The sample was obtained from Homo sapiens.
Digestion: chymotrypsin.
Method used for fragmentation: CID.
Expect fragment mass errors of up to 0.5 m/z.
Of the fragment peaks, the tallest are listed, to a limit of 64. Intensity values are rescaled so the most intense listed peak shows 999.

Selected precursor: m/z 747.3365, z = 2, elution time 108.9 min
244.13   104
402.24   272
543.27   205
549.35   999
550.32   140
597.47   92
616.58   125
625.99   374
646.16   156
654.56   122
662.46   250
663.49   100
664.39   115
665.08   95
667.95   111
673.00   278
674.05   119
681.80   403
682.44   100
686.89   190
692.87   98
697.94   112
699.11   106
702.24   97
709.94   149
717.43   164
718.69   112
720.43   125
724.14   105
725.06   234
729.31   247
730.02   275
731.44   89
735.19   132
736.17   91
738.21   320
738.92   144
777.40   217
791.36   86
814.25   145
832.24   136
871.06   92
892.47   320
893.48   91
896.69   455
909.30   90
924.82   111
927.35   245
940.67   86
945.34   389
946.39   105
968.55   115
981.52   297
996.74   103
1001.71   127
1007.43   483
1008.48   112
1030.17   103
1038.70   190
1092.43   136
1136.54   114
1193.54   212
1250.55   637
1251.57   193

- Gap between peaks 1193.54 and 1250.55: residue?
  Measured gap 57.01 versus residue mass 57.02: a match to glycine (G).

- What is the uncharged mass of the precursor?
  That works out to 1492.658 Da: (m/z − 1.00728) × 2.

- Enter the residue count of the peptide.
  13 residues in total.

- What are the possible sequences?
  GWGGEDDDIFNRL
Assignment confidence: probable, 85%
Competing matches: GWGGEDDDIFNRI (outside chance, 10%)
Mass alone cannot separate the I and L versions.

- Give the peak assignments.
  244.13: b2
402.24: y3
549.35: y4
550.32: y4 M+1
597.47: y10(2+)
625.99: y11(2+)
662.46: y5
663.49: y5 M+1
681.80: b12(2+)
738.21: prec-H2O(2+)
777.40: y6
814.25: b8-H2O
832.24: b8
892.47: y7
893.48: y7 M+1
927.35: b9-H2O
945.34: b9
946.39: b9 M+1
1007.43: y8
1008.48: y8 M+1
1092.43: b10
1136.54: y9
1193.54: y10
1250.55: y11
1251.57: y11 M+1

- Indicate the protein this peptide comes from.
  Beta-1,4-galactosyltransferase 1 (B4GALT1, P15291), residues 309 to 321; number of other genes with the same peptide: 1.

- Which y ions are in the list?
  y3, y4, y5, y6, y7, y8, y9, y10 and y11.

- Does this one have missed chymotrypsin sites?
  Yes, 2; the enzyme did not cut after W2 and F10.